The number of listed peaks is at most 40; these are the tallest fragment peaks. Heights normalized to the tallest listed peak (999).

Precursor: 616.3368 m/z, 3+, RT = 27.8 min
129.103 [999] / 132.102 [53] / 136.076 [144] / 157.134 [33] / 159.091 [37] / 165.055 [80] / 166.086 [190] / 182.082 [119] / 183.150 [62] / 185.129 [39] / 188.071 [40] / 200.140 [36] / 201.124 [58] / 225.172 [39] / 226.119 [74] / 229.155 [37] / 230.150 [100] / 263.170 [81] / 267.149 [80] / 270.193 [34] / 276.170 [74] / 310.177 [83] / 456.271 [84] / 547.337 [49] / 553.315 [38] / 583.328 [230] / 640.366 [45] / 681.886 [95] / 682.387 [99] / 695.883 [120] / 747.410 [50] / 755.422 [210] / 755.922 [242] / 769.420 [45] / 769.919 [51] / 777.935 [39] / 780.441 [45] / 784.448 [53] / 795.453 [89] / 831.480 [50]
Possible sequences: {"RLWPIEVRDPQFKY": 0.99}
Mods: none; Calculated mass: 1845.9890 Da; Error: -0.2 ppm; Protein match: Lipoprotein LPP20-like domain-containing protein (NITMOv2_3175, A0A0K2GFE9); Protein positions: 277-290; Taxon: Nitrospira moscoviensis; Cleavage: one end was not made by the enzyme; Order not shown by the fragments: R1-L2, P4-E6, V7-D9, P10-Q11
Identified fragments: imm. Y at 136.076; imm. W at 159.091; y1 at 182.082; b2 at 270.193; y2 at 310.177; b3 at 456.271; b9 2+ at 583.328; b11 2+ at 695.883; b12 2+ at 769.420; b12 2+ isotope at 769.919; b6 at 795.453

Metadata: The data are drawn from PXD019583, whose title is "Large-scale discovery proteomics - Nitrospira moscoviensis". Sample origin: Nitrospira moscoviensis. Conditions of this sample: strain: M-1; genome: NZ_CP011801.1; material: cells; medium: NOB mineral salts medium with nitrite; setting: membrane bioreactor, steady state; extract: membrane protein fraction (DDM solubilised). The digesting enzyme was chymotrypsin. Acquisition instrument: Q Exactive.